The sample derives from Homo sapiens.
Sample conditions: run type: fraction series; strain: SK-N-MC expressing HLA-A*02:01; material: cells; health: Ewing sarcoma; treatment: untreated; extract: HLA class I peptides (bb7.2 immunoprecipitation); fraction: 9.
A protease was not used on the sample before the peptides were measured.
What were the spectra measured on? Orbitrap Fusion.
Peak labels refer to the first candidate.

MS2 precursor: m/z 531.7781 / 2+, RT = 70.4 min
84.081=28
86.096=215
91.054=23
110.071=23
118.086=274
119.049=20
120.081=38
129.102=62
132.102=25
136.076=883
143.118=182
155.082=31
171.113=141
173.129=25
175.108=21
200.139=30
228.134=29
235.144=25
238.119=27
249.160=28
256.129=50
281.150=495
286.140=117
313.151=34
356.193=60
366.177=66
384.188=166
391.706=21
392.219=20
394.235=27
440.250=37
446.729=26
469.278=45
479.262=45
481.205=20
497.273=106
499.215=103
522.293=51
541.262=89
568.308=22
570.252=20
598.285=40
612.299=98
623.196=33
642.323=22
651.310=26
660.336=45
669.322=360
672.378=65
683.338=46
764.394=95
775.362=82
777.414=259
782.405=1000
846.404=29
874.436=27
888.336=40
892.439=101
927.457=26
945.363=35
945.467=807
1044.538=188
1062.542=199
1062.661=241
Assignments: 86.096 imm. L/I, 118.086 y1, 136.076 imm. Y, 143.118 a2, 155.082 internal PG, 171.113 b2, 238.119 internal PGT-18, 256.129 internal PGT, 281.150 y2, 286.140 b3, 313.151 internal PGTG, 384.188 internal PGTGA, 394.235 y3, 497.273 internal PGTGAI, 522.293 y5, 541.262 b6, 598.285 b7, 651.310 b8-18, 669.322 b8, 764.394 b9-18, 777.414 y8, 782.405 b9, 874.436 y9-18, 892.439 y9, 927.457 b10-18, 945.467 b10, 1062.542 parent
Top hit: AVDPGTGAIYV (confidence 99%)
Modified residues: none | Theoretical neutral mass: 1061.5393 Da | Error: +2.2 ppm | Bonds covered: 7 of 10 | Protein match: Peptidyl-glycine alpha-amidating monooxygenase (PAM, P19021)